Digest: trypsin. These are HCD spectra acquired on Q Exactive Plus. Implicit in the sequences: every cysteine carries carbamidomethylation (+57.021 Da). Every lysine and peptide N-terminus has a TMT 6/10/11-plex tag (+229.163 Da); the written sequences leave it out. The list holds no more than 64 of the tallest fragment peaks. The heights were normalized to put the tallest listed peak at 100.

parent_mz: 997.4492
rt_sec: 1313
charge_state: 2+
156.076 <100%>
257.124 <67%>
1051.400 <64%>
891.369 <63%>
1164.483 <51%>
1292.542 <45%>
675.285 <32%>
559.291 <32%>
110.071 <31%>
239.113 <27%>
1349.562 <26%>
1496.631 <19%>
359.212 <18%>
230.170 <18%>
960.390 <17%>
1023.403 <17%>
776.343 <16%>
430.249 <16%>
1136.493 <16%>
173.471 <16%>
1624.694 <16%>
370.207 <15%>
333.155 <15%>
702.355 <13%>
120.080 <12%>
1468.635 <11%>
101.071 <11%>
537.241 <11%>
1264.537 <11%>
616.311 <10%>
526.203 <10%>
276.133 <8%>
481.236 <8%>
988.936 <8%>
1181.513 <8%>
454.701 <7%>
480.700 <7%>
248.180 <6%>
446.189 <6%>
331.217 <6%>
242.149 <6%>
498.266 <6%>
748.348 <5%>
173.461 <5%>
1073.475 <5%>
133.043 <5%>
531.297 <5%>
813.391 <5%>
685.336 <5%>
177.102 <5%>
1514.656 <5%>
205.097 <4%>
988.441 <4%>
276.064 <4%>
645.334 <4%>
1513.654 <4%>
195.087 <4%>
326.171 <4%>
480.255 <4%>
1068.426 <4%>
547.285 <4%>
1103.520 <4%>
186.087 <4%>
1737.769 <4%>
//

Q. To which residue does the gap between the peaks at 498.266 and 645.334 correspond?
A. With a residue mass of 147.068, phenylalanine (F) matches the gap of 147.068.

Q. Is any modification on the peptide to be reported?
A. No, none.

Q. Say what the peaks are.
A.
156.08: y1
257.12: y2
370.21: y3
498.27: y4
645.33: y5
702.36: y6
1103.52: y9
359.21: b1
430.25: b2
559.29: b3
616.31: b4
776.34: b5
891.37: b6
1051.40: b7
1164.48: b8
1292.54: b9
1349.56: b10
1496.63: b11
1624.69: b12
1737.77: b13
239.11: y2-18
480.26: y4-18
481.24: y4-17
813.39: y7-17
331.22: a1
531.30: a3
748.35: a5
1023.40: a7
1136.49: a8
1468.64: a11
988.44: precursor-18(2+)
988.94: precursor-17(2+)
177.10: int GF-28
186.09: int QG
205.10: int GF
242.15: int LQ
276.06: int CD
276.13: int FQ
333.16: int QGF
101.07: imm(Q)
110.07: imm(H)
120.08: imm(F)
133.04: imm(C(cam))
230.17: tag ion

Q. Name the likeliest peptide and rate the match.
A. EAEGCDCLQGFQITH (99%)

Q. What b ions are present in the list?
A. b1, b2, b3, b4, b5, b6, b7, b8, b9, b10, b11, b12 and b13.